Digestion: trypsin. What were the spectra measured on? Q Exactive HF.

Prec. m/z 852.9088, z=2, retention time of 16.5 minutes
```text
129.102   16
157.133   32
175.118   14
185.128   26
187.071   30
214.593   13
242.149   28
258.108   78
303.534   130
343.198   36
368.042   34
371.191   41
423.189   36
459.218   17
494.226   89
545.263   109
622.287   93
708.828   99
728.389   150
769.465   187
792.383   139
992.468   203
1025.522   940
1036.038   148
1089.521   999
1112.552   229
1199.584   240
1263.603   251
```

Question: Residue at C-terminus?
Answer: The residue is lysine (K).

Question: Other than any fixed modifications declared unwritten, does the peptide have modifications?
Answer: Modified: yes (oxidation on M15).

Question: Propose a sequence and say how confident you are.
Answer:
1) ALGEASSPAEGLQAM[Oxidation]EK, firm

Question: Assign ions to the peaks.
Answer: y3 423.189, y4 494.226, y5 622.287, y7 792.383, y9 992.468, y10 1089.521, y10++ 545.263, b2 185.128, b3 242.149, b4 371.191, y1-H2O 129.102, y7-CH4SO 728.389, y10-CH4SO 1025.522, y11-CH4SO 1112.552, y12-CH4SO 1199.584, a2 157.133, a4 343.198, GE internal 187.071, GEA internal 258.108